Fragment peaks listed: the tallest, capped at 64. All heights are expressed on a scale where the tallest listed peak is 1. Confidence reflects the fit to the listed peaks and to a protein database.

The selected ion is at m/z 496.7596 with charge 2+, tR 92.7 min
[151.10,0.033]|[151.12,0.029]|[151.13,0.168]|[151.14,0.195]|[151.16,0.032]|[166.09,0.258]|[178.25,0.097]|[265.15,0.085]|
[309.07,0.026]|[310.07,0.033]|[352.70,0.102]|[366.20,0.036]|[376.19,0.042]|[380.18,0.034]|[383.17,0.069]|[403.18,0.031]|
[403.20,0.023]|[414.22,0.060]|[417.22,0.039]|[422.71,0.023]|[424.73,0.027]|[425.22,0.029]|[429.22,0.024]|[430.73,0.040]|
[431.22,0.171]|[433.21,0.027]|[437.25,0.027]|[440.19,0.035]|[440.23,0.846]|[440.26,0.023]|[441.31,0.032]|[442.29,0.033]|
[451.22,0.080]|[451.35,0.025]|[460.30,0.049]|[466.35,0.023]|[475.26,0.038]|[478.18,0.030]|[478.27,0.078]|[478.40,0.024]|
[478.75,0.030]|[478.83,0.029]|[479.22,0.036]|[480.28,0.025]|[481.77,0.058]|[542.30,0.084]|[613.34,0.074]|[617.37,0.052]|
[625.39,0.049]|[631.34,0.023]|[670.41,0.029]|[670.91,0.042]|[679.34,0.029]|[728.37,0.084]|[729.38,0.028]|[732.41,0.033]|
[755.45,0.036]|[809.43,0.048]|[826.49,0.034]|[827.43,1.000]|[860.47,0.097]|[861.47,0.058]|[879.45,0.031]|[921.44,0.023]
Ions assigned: 166.09 [y(1) +F] | 265.15 [y(2) +V] | 380.18 [y(3) +D] | 451.22 [y(4) +A] | 861.47 [y(8)] | 429.22 [b(4)] | 542.30 [b(5) +L] | 613.34 [b(6) +A] | 728.37 [b(7) +D] | 827.43 [b(8) +V] | 433.21 [y(4)-H2O] | 809.43 [b(8)-H2O]
Best candidate: MPSILADVF
Probability: 99%
Elemental formula: C46H73N9O13S
Calculated mass: 991.5049 Da
Mass error: -0.2 ppm
Matched intensity: 36%
Bond coverage: 6 of 8

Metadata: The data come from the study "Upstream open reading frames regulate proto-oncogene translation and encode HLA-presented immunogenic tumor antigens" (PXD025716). The biological material was derived from Homo sapiens. Sample details: material: CD34-enriched hematopoietic progenitor cells from mobilized blood; clinical group: benign (no hematological malignancy); extract: HLA class I peptides (W6/32 immunoaffinity); method: nano-LC-MS/MS, Orbitrap Fusion Lumos, CID, positive. Undigested sample; no protease applied. Fragmentation technique: CID.